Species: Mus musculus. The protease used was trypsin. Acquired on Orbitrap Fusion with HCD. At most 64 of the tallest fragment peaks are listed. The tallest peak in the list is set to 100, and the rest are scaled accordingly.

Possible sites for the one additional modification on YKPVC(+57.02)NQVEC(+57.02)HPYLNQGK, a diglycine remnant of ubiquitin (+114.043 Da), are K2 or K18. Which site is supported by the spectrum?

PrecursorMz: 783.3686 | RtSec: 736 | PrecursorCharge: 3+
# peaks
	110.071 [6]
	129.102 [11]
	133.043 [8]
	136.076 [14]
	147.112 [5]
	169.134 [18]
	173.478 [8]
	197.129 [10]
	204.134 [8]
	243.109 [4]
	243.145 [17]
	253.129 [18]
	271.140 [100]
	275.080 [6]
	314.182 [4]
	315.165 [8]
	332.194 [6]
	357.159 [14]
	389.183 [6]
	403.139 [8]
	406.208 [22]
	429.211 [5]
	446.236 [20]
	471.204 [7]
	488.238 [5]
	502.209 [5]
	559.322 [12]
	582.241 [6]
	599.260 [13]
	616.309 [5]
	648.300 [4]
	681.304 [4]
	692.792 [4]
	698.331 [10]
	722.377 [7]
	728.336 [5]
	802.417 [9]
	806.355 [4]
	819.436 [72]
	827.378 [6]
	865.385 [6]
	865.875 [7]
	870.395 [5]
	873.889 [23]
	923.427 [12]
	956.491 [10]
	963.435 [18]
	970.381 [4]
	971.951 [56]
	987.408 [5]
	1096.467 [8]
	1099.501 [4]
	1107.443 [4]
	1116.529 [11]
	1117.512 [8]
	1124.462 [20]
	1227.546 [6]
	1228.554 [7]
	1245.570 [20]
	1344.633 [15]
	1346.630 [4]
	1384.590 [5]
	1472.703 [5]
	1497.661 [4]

Site: K2. Peptide: YK(+114.04)PVC(+57.02)NQVEC(+57.02)HPYLNQGK. The signal assigned to y(7) at 819.436, y(14)²⁺ at 873.889 and y(16)²⁺ at 971.951 is compatible with K2 and not with K18.

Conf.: secure
Fragment matches: 819.44 is y(7), 971.95 is y(16)²⁺, 873.89 is y(14)²⁺, 406.21 is b(2), 446.24 is y(4), 1245.57 is y(10), 963.44 is y(16)-NH3²⁺, 169.13 is internal PV-CO, 1344.63 is y(11), 357.16 is internal PVC(+57.02), 136.08 is Y immonium, 599.26 is internal PVC(+57.02)NQ, 559.32 is y(5), 923.43 is y(15)²⁺, 1116.53 is y(9), 129.10 is y(1)-H2O, 698.33 is internal PVC(+57.02)NQV, 197.13 is internal PV, 956.49 is y(8), 802.42 is y(7)-NH3, 403.14 is internal C(+57.02)NQ, 204.13 is y(2), 315.17 is y(3)-NH3, 133.04 is C(cam) immonium, 722.38 is y(6), 471.20 is internal PVC(+57.02)N, 1228.55 is y(10)-NH3, 389.18 is b(2)-NH3, 1227.55 is y(10)-H2O, 332.19 is y(3), 110.07 is H immonium, 275.08 is internal C(+57.02)N, 865.39 is y(14)-NH3²⁺, 429.21 is y(4)-NH3, 502.21 is internal VC(+57.02)NQ, 147.11 is y(1), 1472.70 is y(12), 616.31 is internal PYLNQ, 728.34 is y(12)-NH3²⁺, 648.30 is y(16)³⁺, 1099.50 is y(9)-NH3, 314.18 is y(3)-H2O, 243.11 is internal NQ